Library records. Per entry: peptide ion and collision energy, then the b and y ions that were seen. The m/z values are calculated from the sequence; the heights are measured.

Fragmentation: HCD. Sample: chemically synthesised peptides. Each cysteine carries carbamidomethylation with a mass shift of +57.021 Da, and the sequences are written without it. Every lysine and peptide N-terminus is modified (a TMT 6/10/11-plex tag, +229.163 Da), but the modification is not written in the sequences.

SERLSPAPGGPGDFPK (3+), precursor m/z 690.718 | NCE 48
237.168	4	y(2)^2
301.677	20	b(3)^2
317.202	25	b(1)
358.219	2	b(4)^2
376.276	53	y(1)
401.735	9	b(5)^2
446.245	16	b(2)
450.261	4	b(6)^2
473.328	100	y(2)
485.780	7	b(7)^2
534.306	2	b(8)^2
562.817	4	b(9)^2
586.319	8	y(10)^2
591.327	3	b(10)^2
602.346	9	b(3)
620.397	20	y(3)
639.854	1	b(11)^2
668.365	2	b(12)^2
715.430	2	b(4)
725.878	7	b(13)^2
735.424	2	y(4)
792.445	4	y(5)
802.462	2	b(5)
889.498	2	y(6)
899.515	3	b(6)
970.552	3	b(7)
1003.541	1	y(8)
1124.626	2	b(9)
1181.648	2	b(10)
1450.749	2	b(13)

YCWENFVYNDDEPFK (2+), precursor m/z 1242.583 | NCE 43
376.276	100	y(1)
393.234	100	b(1)
523.344	18	y(2)
553.264	94	b(2)
620.397	78	y(3)
739.344	23	b(3)
749.440	14	y(4)
864.466	6	y(5)
868.386	40	b(4)
979.493	2	y(6)
982.429	49	b(5)
1093.536	2	y(7)
1129.497	15	b(6)
1228.566	4	b(7)
1256.600	2	y(8)

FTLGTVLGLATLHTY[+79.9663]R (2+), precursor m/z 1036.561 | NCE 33
175.119	45	y(1)
377.239	66	b(1)
478.286	52	b(2)
519.196	21	y(3)
591.370	66	b(3)
648.392	33	b(4)
656.255	44	y(4)
749.440	52	b(5)
769.339	23	y(5)
848.508	98	b(6)
870.387	21	y(6)
941.424	30	y(7)
949.505	21	b(15)^2
961.592	100	b(7)
1018.613	63	b(8)
1054.508	15	y(8)
1111.530	68	y(9)
1131.698	35	b(9)
1202.735	22	b(10)
1224.614	49	y(10)
1303.782	20	b(11)
1323.682	19	y(11)
1424.730	18	y(12)
1481.751	39	y(13)
1594.835	27	y(14)
1695.883	35	y(15)